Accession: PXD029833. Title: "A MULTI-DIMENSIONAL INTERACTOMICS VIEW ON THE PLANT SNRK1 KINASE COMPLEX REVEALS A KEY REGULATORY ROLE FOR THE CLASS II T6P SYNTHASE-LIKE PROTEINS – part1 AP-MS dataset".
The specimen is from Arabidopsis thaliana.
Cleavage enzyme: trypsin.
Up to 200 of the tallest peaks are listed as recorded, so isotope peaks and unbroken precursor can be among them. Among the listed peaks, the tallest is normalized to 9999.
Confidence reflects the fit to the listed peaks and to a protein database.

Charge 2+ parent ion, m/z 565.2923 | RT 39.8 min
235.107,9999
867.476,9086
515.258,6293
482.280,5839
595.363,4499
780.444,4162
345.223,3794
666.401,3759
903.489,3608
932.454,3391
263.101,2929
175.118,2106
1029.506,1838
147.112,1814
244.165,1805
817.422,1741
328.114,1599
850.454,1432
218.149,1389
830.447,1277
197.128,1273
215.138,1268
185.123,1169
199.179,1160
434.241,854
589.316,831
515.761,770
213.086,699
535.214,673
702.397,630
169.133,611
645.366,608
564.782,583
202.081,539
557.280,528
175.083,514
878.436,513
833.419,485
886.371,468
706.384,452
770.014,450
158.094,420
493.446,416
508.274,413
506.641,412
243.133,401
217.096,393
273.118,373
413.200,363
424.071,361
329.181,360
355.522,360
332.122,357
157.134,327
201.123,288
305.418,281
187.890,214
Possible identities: {"DFSNALHGLR": 0.99}
Mods: none | Formula: C49H76N16O15 | Calculated monoisotopic mass: 1128.5676 Da | Precursor error: +2.2 ppm | Explained intensity: 55% | Bond coverage: 7 of 9 | Precursor neutral mass: 1128.570 Da | Order not fixed by the main ion series: D1-F2, G8-L9
Peaks accounted for:
y1	175.118
y3	345.223
y4	482.280
y5	595.363
y6	666.401
y7	780.444
y8	867.476
y8^2	434.241
b2	263.101
b5	535.214
y1-NH3	158.094
y8-NH3	850.454
b3-H2O	332.122
a2	235.107
internal-SN	202.081
internal-SNA	273.118